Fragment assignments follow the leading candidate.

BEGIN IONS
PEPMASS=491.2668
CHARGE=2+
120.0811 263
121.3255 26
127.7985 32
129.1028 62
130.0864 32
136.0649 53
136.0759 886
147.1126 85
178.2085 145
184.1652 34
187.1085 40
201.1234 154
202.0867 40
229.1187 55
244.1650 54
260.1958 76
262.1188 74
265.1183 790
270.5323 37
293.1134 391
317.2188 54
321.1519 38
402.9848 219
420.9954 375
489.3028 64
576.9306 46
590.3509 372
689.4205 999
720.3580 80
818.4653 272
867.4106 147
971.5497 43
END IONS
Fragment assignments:
147.11: y_1
260.20: y_2
317.22: y_3
489.30: y_5
590.35: y_6
689.42: y_7
818.47: y_8
293.11: b_2
129.10: y_1-H2O
130.09: y_1-NH3
201.12: y_4-NH3++
265.12: a_2
229.12: internal-EV
136.08: Y immonium
Match: YEVTATGIK
Conf.: very high
Molecular formula: C44H72N10O15; Calculated mass: 980.5179 Da; Precursor mass error: +1.2 ppm; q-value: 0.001; Measured neutral mass: 980.519 Da; Order not shown by the fragments: A5-T6

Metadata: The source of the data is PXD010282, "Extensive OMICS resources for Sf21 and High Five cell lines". The study's record names Spodoptera frugiperda and Trichoplusia ni. Recorded for this sample: strain: High Five; material: cells; extract: tryptic peptides, high pH reversed-phase prefractionated; method: MaxQuant Andromeda peak list, HCD FTMS. Proteolysis: trypsin. Fragment m/z values are singly charged equivalents where a charge could be assigned, and as recorded otherwise.